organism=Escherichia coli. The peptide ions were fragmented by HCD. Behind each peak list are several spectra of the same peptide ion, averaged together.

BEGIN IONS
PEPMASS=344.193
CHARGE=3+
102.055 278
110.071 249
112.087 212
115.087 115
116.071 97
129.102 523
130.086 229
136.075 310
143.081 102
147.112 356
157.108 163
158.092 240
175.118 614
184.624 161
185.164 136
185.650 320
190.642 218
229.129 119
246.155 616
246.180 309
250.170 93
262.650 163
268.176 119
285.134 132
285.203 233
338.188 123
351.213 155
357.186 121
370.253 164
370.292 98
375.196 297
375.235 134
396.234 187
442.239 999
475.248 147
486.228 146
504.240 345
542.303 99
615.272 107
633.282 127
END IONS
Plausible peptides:
- RKLEEEAR (prob. 99%)
Modified residues: none
Matched intensity: 45%
Taxon: Escherichia coli
Residues the ladder does not order: R1-K2
Assignments:
y1 175.118
y2 246.155
y3 375.196
y4 504.240
y5 633.282
b2 285.203
y1-H2O 157.108
y1-NH3 158.092
y2-NH3 229.129
y3-H2O 357.186
y4-H2O 486.228
y5-H2O 615.272
b2-NH3 268.176
b3-H2O++ 190.642
a3 370.292
p-H2O+++ 338.188
E immonium 102.055
R-NH3 immonium 112.087